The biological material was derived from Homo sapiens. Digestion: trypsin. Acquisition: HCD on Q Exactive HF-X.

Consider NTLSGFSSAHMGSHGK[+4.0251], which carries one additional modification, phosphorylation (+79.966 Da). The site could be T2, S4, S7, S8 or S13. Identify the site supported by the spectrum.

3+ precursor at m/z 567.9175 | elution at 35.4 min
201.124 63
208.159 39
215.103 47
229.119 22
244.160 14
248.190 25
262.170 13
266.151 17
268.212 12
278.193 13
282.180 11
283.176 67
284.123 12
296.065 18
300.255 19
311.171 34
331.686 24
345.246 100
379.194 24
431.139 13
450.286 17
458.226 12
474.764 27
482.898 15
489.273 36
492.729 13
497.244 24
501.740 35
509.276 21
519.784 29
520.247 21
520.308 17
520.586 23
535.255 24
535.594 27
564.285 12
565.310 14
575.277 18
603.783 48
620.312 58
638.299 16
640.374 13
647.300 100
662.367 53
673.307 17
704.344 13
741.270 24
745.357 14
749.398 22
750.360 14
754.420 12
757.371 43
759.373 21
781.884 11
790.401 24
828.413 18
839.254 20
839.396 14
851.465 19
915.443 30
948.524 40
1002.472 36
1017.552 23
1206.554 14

A fit to b2 at 296.065 and y13²⁺ at 647.300 is obtained with T2 and not with S4. With the modification on T2 there is a fit to y12²⁺ at 603.783, y13²⁺ at 647.300 and y10 at 1002.472; with it on S7 there is not. When tested against y12²⁺ at 603.783, y13²⁺ at 647.300 and y10 at 1002.472, the placement at T2 holds and the placement at S8 does not. Position of the modification: T2. Written out: NT[+79.9663]LSGFSSAHMGSHGK[+4.0251].

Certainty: high
Fragment annotation: 208.159 -> y2; 489.273 -> y5; 620.312 -> y6; 757.371 -> y7; 379.194 -> y7²⁺; 828.413 -> y8; 915.443 -> y9; 458.226 -> y9²⁺; 1002.472 -> y10; 501.740 -> y10²⁺; 575.277 -> y11²⁺; 1206.554 -> y12; 603.783 -> y12²⁺; 647.300 -> y13²⁺; 296.065 -> b2; 638.299 -> y13-H2O²⁺; 745.357 -> y15-H3PO4²⁺; 311.171 -> b3-H3PO4; 492.729 -> b10-H3PO4²⁺; 535.255 -> p-H3PO4³⁺; 535.594 -> p-H3PO4³⁺ iso1